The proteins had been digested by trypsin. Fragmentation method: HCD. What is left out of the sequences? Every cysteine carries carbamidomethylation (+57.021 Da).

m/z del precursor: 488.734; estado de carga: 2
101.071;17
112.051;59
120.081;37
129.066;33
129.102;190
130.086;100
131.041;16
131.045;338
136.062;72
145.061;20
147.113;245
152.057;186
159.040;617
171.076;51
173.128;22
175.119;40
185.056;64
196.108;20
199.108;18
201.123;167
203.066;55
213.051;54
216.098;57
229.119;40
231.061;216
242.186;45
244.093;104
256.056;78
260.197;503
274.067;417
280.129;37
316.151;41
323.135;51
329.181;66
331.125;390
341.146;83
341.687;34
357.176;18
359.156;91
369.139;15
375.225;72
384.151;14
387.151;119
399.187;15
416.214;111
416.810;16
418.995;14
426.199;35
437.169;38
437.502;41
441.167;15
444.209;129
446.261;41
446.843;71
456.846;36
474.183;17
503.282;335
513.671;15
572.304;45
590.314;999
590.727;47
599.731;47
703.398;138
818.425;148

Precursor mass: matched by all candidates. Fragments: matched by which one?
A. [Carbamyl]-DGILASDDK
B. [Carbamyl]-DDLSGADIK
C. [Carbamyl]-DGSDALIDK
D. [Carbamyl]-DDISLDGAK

[Carbamyl]-DDLSGADIK, candidate B.

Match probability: 99%
Peak identities: 147.113: y1, 260.197: y2, 375.225: y3, 446.261: y4, 503.282: y5, 590.314: y6, 703.398: y7, 818.425: y8, 159.040: b1, 274.067: b2, 387.151: b3, 474.183: b4, 129.102: y1-H2O, 130.086: y1-NH3, 242.186: y2-H2O, 572.304: y6-H2O, 256.056: b2-H2O, 369.139: b3-H2O, 131.045: a1, 359.156: a3, 101.071: GA-CO internal, 129.066: GA internal, 145.061: SG internal, 173.128: LS-CO internal, 201.123: LS internal, 216.098: SGA internal, 229.119: DL internal, 244.093: GAD internal, 316.151: DLS internal, 329.181: LSGA internal, 331.125: SGAD internal, 357.176: GADI internal